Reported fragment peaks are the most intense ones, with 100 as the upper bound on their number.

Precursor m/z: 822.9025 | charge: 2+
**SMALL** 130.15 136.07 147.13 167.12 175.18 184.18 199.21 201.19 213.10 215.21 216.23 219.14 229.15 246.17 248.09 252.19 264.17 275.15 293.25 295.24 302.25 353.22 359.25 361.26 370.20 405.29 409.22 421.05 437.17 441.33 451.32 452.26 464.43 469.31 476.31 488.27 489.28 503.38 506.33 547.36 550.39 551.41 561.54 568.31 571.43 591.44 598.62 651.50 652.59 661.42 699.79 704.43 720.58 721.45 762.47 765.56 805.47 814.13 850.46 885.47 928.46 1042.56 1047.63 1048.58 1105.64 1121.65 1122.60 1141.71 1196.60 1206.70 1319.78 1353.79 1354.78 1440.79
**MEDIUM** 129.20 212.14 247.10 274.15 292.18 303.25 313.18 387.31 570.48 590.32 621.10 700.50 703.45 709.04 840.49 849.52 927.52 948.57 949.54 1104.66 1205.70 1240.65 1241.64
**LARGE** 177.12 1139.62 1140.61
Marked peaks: 175.18 -> y1, 303.25 -> y2, 503.38 -> y4, 590.32 -> y5, 703.45 -> y6, 840.49 -> y7, 927.52 -> y8, 464.43 -> y8²⁺, 1042.56 -> y9, 1139.62 -> y10, 570.48 -> y10²⁺, 1240.65 -> y11, 621.10 -> y11²⁺, 1353.79 -> y12, 1440.79 -> y13, 292.18 -> b2, 405.29 -> b3, 506.33 -> b4, 805.47 -> b7, 1121.65 -> y10-H2O, 1122.60 -> y10-NH3, 274.15 -> b2-H2O, 387.31 -> b3-H2O, 488.27 -> b4-H2O, 700.50 -> b6-H2O, 177.12 -> a1, 264.17 -> a2, 814.13 -> precursor-H2O²⁺, 591.44 -> y5 iso1, 704.43 -> y6 iso1, 928.46 -> y8 iso1, 1140.61 -> y10 iso1, 1241.64 -> y11 iso1, 1354.78 -> y12 iso1
Proposed peptide: [Carbamidomethyl]-FSLTPDSHLSAEQR
P(correct): 80%
Runners-up: something else, probability 20%

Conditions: The biological source of the sample is Exaiptasia diaphana. Conditions of this sample: material: host tissue fraction (symbionts removed). Enzyme: trypsin. Acquisition details: instrument Orbitrap Fusion Lumos, fragmentation HCD. The fragment scans are low resolution (about ±0.5 m/z).